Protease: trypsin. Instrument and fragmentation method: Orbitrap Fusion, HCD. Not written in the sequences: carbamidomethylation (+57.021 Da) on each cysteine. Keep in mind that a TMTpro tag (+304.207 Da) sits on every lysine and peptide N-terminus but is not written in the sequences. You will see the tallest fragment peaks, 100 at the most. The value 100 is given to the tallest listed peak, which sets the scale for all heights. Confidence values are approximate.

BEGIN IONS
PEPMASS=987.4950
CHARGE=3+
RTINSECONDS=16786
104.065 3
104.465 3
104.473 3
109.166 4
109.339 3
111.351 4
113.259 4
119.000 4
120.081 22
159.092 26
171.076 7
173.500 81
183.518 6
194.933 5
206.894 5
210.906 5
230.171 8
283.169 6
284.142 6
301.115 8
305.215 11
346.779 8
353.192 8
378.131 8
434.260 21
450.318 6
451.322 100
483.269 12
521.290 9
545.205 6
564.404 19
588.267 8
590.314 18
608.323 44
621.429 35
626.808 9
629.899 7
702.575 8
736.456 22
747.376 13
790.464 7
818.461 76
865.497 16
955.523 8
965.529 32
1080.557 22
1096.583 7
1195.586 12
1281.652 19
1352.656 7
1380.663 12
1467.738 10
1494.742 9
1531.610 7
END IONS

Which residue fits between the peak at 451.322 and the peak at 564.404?
Peak-to-peak difference 113.082; matches leucine or isoleucine (L/I), residue mass 113.084.

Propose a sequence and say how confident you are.
ESSPLFDDGQLWGEETEDGIK
How sure: 99%

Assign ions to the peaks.
451.322 [y1] | 564.404 [y2] | 621.429 [y3] | 736.456 [y4] | 865.497 [y5] | 1281.652 [y9] | 1467.738 [y10] | 434.260 [b1] | 521.290 [b2] | 608.323 [b3] | 818.461 [b5] | 965.529 [b6] | 1080.557 [b7] | 1195.586 [b8] | 1380.663 [b10] | 590.314 [b3-H2O] | 790.464 [a5] | 301.115 [int DGQ] | 378.131 [int FDD] | 588.267 [int PLFDD] | 120.081 [immonium F] | 159.092 [immonium W] | 305.215 [intact tag]

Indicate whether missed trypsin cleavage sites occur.
None.

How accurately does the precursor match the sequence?
Computed m/z 987.4934, giving +1.6 ppm error.